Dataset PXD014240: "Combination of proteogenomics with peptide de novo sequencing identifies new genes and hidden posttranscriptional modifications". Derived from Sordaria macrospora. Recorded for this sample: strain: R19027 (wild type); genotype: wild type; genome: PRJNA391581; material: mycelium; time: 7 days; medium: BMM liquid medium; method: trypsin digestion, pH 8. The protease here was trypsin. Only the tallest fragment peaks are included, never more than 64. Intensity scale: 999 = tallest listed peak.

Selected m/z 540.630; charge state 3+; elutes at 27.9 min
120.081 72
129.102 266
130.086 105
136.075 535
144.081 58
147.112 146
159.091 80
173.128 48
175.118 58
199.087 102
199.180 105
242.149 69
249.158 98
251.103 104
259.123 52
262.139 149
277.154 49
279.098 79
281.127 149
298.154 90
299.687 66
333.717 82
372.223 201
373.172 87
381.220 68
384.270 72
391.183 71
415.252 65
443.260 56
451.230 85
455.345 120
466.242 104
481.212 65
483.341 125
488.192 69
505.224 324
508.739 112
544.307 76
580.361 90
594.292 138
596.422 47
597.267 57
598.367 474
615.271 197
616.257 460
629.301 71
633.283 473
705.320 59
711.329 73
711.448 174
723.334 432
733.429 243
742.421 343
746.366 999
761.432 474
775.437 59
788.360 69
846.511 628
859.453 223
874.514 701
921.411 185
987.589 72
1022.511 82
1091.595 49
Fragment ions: y1-H2O at 129.102 | y1-NH3 at 130.086 | immonium Y at 136.075 | y1 at 147.112 | int. IQ at 242.149 | int. YL-CO at 249.158 | int. DY-CO at 251.103 | y2 at 262.139 | int. YL at 277.154 | int. DY at 279.098 | b5 2+ at 299.687 | y3-H2O at 373.172 | b6 2+ at 381.220 | b3 at 384.270 | y3 at 391.183 | a4 at 455.345 | b4 at 483.341 | y4-NH3 at 488.192 | y4 at 505.224 | b5-H2O at 580.361 | b5 at 598.367 | y5-H2O at 615.271 | y5-NH3 at 616.257 | y5 at 633.283 | a6 at 733.429 | y6 at 746.366 | b6 at 761.432 | y7 at 859.453 | b7 at 874.514 | b8 at 987.589 | y8 at 1022.511
Rank 1: RKVVDYLIQNEDK
Reliability: confident, 99%
Modified residues: none | Molecular formula: C71H118N20O23 | Theoretical neutral mass: 1618.8679 Da | Backbone bonds with an ion: 10 of 12 | From protein: NmrA-like domain-containing protein (SMACR_07474, A0A8S8ZJ84) | Protein positions: 130-142 | Species: Sordaria macrospora | Observed mass: 1618.868 Da
Another precursor seems to contribute: HATGVYTASWTAPQK, charge 3, m/z 539.94; its peaks: y3 at 372.223 | y4 at 443.260 | b5 at 466.242 | y5 at 544.307 | b6 at 629.301